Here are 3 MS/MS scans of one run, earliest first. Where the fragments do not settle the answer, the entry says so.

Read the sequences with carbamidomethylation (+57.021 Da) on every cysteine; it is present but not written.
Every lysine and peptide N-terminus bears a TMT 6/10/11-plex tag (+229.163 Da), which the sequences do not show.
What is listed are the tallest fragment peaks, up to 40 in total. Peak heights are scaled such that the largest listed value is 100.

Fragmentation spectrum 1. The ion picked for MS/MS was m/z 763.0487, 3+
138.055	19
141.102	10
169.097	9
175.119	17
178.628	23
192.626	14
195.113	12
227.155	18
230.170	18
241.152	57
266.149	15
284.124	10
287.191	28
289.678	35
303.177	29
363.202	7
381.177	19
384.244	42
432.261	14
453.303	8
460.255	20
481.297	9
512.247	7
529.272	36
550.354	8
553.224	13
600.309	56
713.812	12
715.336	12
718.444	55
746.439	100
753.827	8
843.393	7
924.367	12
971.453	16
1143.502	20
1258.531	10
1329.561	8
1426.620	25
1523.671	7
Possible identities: unknown
Measured neutral mass: 2286.124 Da

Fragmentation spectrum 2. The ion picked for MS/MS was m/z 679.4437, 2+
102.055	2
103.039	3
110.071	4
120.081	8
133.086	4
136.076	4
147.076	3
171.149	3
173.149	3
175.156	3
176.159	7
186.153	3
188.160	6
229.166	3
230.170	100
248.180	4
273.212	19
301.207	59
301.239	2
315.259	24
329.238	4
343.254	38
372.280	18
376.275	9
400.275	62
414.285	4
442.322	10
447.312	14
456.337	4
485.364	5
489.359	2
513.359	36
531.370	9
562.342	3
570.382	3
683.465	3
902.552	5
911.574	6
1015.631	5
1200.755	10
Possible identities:
#1 IIGGLLDAK | probable, 95%
Mods: only the fixed ones
Bonds covered: 8 of 8
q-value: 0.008
Measured neutral mass: 1356.873 Da
Labelled peaks: 230.170: intact tag, 315.259: a1, 343.254: b1, 376.275: y1, 447.312: y2, 456.337: b2, 485.364: a3, 513.359: b3, 562.342: y3, 570.382: b4, 683.465: b5, 902.552: y7, 911.574: b7, 1015.631: y8

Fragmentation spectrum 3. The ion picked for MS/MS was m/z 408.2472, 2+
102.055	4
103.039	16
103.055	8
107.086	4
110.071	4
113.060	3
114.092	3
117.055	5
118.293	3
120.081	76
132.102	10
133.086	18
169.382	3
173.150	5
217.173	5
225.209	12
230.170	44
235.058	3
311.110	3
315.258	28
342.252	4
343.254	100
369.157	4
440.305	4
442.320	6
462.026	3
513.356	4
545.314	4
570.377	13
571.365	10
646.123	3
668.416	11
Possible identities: none found
Measured neutral mass: 814.480 Da

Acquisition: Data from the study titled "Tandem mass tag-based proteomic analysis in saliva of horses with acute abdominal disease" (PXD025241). Sample organism: Equus caballus. Experimental condition: material: saliva; mixed conditions: acute abdominal disease and healthy horses with pooled internal standard. The protease here was trypsin. Measured on Q Exactive Plus.